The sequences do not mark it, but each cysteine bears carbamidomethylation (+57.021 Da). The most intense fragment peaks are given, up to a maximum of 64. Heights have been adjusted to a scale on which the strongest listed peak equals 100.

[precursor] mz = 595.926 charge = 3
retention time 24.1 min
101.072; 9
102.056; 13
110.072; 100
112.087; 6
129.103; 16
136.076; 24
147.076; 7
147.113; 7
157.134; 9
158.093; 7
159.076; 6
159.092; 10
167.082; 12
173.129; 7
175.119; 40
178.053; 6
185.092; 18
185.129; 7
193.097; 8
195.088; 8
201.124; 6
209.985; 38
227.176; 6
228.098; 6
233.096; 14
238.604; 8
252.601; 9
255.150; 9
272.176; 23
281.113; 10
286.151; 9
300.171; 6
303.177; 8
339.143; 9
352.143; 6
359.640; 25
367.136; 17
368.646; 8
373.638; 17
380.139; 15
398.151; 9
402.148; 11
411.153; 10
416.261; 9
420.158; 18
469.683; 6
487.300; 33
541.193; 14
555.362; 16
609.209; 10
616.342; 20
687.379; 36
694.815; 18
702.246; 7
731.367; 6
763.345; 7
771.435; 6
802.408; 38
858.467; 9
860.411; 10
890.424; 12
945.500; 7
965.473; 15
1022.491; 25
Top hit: EMHGGDHGYDAEALQR (0.99)
Monoisotopic mass: 1784.7536 Da
Intensity explained: 60%
Bonds covered: 11 of 15
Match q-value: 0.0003
Peak assignments:
101.072; 9 [immonium Q]
102.056; 13 [a1]
110.072; 100 [immonium H]
112.087; 6 [immonium R-NH3]
129.103; 16 [none]
136.076; 24 [immonium Y]
147.076; 7 [none]
147.113; 7 [none]
157.134; 9 [int(AL-CO)]
158.093; 7 [y1-NH3]
159.076; 6 [none]
159.092; 10 [none]
167.082; 12 [none]
173.129; 7 [none]
175.119; 40 [y1]
178.053; 6 [none]
185.092; 18 [none]
185.129; 7 [int(AL)]
193.097; 8 [none]
195.088; 8 [int(HG)]
201.124; 6 [none]
209.985; 38 [none]
227.176; 6 [none]
228.098; 6 [none]
233.096; 14 [a2]
238.604; 8 [none]
252.601; 9 [none]
255.150; 9 [none]
272.176; 23 [none]
281.113; 10 [none]
286.151; 9 [y2-NH3]
300.171; 6 [none]
303.177; 8 [y2]
339.143; 9 [none]
352.143; 6 [none]
359.640; 25 [none]
367.136; 17 [int(HGGD)]
368.646; 8 [none]
373.638; 17 [b7-H2O^2]
380.139; 15 [b3-H2O]
398.151; 9 [b3]
402.148; 11 [b8-H2O^2]
411.153; 10 [b8^2]
416.261; 9 [y3]
420.158; 18 [none]
469.683; 6 [none]
487.300; 33 [y4]
541.193; 14 [b10-H2O^2]
555.362; 16 [none]
609.209; 10 [b6-H2O]
616.342; 20 [y5]
687.379; 36 [y6]
694.815; 18 [y13^2]
702.246; 7 [none]
731.367; 6 [none]
763.345; 7 [y14^2]
771.435; 6 [none]
802.408; 38 [y7]
858.467; 9 [none]
860.411; 10 [none]
890.424; 12 [none]
945.500; 7 [none]
965.473; 15 [y8]
1022.491; 25 [y9]

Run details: Sample: Macrostomum lignano. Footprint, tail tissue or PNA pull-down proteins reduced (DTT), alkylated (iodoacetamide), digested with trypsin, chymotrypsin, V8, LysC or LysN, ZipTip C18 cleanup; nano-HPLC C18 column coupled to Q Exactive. Recorded for this sample: strain: DV1; material: tail tissue; extract: deglycosylated. The proteins had been digested by trypsin. The instrument was Q Exactive, and the fragmentation method was HCD.